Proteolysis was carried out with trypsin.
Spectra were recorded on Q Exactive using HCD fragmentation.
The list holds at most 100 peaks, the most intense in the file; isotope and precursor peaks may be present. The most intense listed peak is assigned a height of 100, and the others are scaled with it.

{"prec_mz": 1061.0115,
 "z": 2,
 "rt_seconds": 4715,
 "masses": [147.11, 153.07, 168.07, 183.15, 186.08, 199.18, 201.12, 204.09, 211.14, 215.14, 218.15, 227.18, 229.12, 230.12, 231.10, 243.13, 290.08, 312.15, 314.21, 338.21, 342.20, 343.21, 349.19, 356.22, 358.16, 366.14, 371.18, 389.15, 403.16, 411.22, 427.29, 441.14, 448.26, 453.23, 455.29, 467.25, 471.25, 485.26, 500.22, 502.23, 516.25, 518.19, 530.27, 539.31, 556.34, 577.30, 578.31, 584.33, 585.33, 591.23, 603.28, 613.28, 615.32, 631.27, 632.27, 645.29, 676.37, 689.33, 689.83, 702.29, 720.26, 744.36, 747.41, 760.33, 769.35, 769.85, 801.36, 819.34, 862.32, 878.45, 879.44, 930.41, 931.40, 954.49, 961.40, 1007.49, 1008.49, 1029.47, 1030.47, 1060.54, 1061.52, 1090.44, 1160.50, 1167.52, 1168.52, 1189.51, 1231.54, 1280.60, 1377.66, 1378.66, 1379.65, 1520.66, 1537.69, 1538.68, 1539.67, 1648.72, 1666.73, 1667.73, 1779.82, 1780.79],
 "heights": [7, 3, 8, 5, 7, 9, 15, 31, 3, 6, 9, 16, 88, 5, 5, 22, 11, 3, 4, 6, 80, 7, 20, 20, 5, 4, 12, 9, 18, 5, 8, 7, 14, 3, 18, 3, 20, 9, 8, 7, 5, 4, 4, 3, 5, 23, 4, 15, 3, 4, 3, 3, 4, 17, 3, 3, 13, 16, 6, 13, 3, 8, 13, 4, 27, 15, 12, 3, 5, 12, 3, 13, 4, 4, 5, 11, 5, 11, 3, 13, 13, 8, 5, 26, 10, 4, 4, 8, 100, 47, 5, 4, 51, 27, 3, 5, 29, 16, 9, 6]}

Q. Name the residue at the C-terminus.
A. The residue is lysine (K).

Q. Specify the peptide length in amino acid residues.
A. Length: 18 residues.

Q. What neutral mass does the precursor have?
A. The value is 2120.008 Da, the product of (m/z − 1.00728) and 2.

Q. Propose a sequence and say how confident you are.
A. {"VEILEC[Carbamidomethyl]PIC[Carbamidomethyl]EMAVEVMAK": 0.99}

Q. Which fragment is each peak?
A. 1377.66 -> y(12); 229.12 -> b(2); 342.20 -> b(3); 1537.69 -> y(13); 1378.66 -> y(12) iso1; 1666.73 -> y(14); 1538.68 -> y(13) iso1; 769.35 -> y(13)++; 1167.52 -> y(10); 577.30 -> y(5); 243.13 -> internal EI; 356.22 -> internal EIL; 349.19 -> y(3); 455.29 -> b(4); 403.16 -> internal LEC[Carbamidomethyl]; 689.33 -> y(12)++; 1667.73 -> y(14) iso1; 227.18 -> internal IL; 584.33 -> b(5); 201.12 -> a(2); 769.85 -> y(13)++ iso1; 448.26 -> y(4); 702.29 -> internal PIC[Carbamidomethyl]EMA; 676.37 -> y(6); 747.41 -> y(7); 878.45 -> y(8); 290.08 -> internal EC[Carbamidomethyl]; 1007.49 -> y(9); 1168.52 -> y(10) iso1; 218.15 -> y(2); 199.18 -> internal IL-CO; 485.26 -> internal EILE; 1779.82 -> y(15); 744.36 -> b(6); 427.29 -> a(4); 1280.60 -> y(11); 343.21 -> b(3) iso1; 147.11 -> y(1); 338.21 -> internal EIL-H2O; 689.83 -> y(12)++ iso1; 215.14 -> internal EI-CO; 516.25 -> internal ILEC[Carbamidomethyl]; 230.12 -> b(2) iso1; 183.15 -> internal PI-CO; 1379.65 -> y(12) iso2; 1648.72 -> y(14)-H2O; 1008.49 -> y(9) iso1; 578.31 -> y(5) iso1; 1520.66 -> y(13)-NH3; 314.21 -> a(3); 954.49 -> b(8); 211.14 -> internal PI

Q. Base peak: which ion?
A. For m/z 1377.66, the assignment is y(12): the last 12 residues (PICEMAVEVMAK), charge 1+.